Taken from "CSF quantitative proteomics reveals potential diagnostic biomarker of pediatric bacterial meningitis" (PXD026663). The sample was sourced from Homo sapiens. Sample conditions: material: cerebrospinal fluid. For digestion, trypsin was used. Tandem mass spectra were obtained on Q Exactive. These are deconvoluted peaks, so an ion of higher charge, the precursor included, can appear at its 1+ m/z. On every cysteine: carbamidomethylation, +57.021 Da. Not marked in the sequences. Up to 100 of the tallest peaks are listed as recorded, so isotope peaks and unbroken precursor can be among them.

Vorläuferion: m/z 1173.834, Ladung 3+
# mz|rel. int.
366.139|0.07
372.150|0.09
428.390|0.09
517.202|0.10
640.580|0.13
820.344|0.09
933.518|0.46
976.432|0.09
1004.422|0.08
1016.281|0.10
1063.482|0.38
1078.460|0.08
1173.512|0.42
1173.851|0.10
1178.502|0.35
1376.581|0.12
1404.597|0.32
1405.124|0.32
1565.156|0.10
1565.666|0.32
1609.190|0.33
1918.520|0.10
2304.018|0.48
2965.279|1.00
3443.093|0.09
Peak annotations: [(372.150, "b5-H2O"), (976.432, "y11"), (1063.482, "y12"), (1078.460, "b23++"), (1178.502, "y13"), (1376.581, "y28++"), (1405.124, "y29++"), (1565.666, "y32++"), (1609.190, "y33++")]
Candidate: GGSTSYGTGSETESPRN[Deamidated]PSSAGSWN[Deamidated]SGSSGPGSTGNR
Probability: 45%
Measured neutral mass: 3518.480 Da